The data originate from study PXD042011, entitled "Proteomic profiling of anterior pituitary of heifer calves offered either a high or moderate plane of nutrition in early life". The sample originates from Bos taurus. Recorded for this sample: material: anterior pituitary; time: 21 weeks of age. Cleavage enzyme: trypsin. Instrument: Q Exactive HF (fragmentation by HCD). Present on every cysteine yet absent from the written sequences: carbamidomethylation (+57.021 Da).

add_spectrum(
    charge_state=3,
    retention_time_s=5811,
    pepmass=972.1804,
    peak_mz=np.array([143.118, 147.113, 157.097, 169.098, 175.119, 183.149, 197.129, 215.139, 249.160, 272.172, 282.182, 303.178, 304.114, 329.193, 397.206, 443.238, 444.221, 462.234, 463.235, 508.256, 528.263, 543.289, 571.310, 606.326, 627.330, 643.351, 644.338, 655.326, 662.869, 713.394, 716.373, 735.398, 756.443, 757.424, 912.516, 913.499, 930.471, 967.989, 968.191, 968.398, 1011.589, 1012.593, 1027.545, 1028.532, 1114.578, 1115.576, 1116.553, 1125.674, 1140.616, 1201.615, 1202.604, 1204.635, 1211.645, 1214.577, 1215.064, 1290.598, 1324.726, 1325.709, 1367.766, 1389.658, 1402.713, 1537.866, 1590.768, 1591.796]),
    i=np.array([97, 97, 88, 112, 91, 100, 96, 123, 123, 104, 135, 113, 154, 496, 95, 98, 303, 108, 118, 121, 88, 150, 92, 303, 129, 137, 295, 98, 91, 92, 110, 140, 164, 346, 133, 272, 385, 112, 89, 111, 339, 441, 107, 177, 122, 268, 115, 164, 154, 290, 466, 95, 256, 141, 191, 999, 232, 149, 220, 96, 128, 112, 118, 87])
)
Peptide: YRIPADVDPLAITSSLSSDGVLTVN(deam)GPR
Probability correct: 98%
Could also be: none
Modified residues: deamidation on N25
Calculated mass: 2913.5084 Da
Precursor mass error: +3.8 ppm
Matched intensity: 44%
Protein: Alpha-crystallin B chain (CRYAB, P02510)
Location: 122-149
Protein's organism: Bos taurus
Observed mass: 2913.519 Da
Order not shown by the fragments: Y1-D6, V7-D8, P9-L10, S15-L16, D19-V21
Fragment assignments:
m/z 329.193: y3
m/z 1202.604: y12
m/z 930.471: b8
m/z 757.424: y7
m/z 606.326: b11^2
m/z 444.221: y4
m/z 644.338: y6
m/z 1115.576: y11
m/z 1211.645: b11
m/z 1324.726: b12
m/z 1028.532: y10
m/z 1140.616: b10
m/z 543.289: y5
m/z 282.182: internal IPA
m/z 1402.713: y14
m/z 215.139: internal IT
m/z 169.098: internal PA
m/z 716.373: b6
m/z 272.172: y2
m/z 197.129: internal IT-H2O
m/z 397.206: internal IPAD
m/z 713.394: b13^2
m/z 662.869: b12^2
m/z 175.119: y1
m/z 157.097: internal GV